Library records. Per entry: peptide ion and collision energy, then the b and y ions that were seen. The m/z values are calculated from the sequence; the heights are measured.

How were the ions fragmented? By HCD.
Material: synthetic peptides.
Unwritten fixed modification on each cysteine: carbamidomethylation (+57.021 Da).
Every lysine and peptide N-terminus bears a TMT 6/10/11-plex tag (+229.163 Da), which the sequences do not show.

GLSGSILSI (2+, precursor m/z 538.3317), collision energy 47
    (132.102, 21) <y1>
    (219.134, 26) <y2>
    (287.192, 13) <b1>
    (400.276, 16) <b2>
    (487.308, 13) <b3>
    (544.329, 39) <b4>
    (631.361, 100) <b5>
    (744.445, 14) <b6>

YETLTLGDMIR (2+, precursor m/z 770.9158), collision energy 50
    (175.119, 100) <y1>
    (288.203, 11) <y2>
    (393.234, 38) <b1>
    (419.243, 48) <y3>
    (522.276, 54) <b2>
    (534.270, 2) <y4>
    (591.292, 4) <y5>
    (623.324, 46) <b3>
    (704.376, 2) <y6>
    (736.408, 15) <b4>
    (805.424, 1) <y7>
    (837.456, 7) <b5>
    (1122.588, 2) <b8>

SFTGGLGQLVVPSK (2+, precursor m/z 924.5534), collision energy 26
    (317.202, 4) <b1>
    (376.276, 8) <y1>
    (464.271, 5) <b2>
    (560.361, 100) <y3>
    (565.318, 7) <b3>
    (622.340, 3) <b4>
    (659.429, 25) <y4>
    (679.361, 4) <b5>
    (758.497, 10) <y5>
    (792.445, 13) <b6>
    (849.467, 5) <b7>
    (871.581, 8) <y6>
    (977.525, 10) <b8>
    (999.640, 2) <y7>
    (1056.661, 9) <y8>
    (1090.609, 12) <b9>
    (1169.745, 2) <y9>
    (1189.678, 24) <b10>
    (1226.767, 2) <y10>
    (1283.788, 4) <y11>
    (1288.746, 50) <b11>
    (1384.836, 2) <y12>
    (1385.799, 1) <b12>
    (1472.831, 2) <b13>
    (1531.905, 2) <y13>